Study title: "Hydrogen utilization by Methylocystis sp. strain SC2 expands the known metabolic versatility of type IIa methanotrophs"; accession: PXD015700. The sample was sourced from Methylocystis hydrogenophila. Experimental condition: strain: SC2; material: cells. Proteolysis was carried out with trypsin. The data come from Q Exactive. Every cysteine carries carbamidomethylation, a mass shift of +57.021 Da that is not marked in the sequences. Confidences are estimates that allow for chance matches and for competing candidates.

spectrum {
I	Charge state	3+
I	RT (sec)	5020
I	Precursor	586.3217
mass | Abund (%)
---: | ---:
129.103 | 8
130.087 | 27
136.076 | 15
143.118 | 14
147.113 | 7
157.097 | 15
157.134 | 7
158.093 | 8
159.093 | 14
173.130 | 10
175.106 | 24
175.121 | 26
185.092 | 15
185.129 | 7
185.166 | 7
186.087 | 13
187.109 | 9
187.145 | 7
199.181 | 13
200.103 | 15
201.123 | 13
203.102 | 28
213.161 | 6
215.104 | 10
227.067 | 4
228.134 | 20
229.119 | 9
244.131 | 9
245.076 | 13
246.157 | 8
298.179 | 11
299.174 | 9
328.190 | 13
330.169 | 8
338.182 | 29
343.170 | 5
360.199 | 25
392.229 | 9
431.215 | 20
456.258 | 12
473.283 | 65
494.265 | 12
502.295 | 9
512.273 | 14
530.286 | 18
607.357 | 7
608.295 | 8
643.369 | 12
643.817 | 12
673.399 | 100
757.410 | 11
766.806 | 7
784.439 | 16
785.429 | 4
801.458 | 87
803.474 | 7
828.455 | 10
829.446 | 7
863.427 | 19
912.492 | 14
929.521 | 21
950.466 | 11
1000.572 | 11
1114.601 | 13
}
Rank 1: TTLDVLNAQQSLLNAR
Reliability: almost certain
Molecular formula: C74H129N23O26
Theoretical neutral mass: 1755.9479 Da
Explained intensity: 71%
Bonds covered: 12 of 15
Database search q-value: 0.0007
Neutral mass: 1755.943 Da
Order not shown by the fragments: L3-D4, S11-L12
Annotated peaks: 158.093 = y1-NH3+, 173.130 = int SL-CO, 175.106 = a2+, 175.121 = y1+, 185.092 = b2-H2O+, 185.166 = int VL-CO, 186.087 = int NA, 187.109 = int DV-CO, 200.103 = int AQ, 201.123 = int SL, 203.102 = b2+, 213.161 = int VL, 215.104 = int DV, 228.134 = int LN, 229.119 = int LD, 246.157 = y2+, 298.179 = b3-H2O+, 299.174 = int LNA, 328.190 = int LDV, 330.169 = int TLD, 343.170 = y3-NH3+, 360.199 = y3+, 392.229 = y7-H2O++, 431.215 = b4+, 456.258 = y4-NH3+, 473.283 = y4+, 512.273 = b5-H2O+, 530.286 = b5+, 643.369 = b6+, 673.399 = y6+, 757.410 = b7+, 784.439 = y7-NH3+, 801.458 = y7+, 828.455 = b8+, 912.492 = y8-NH3+, 929.521 = y8+, 1000.572 = y9+, 1114.601 = y10+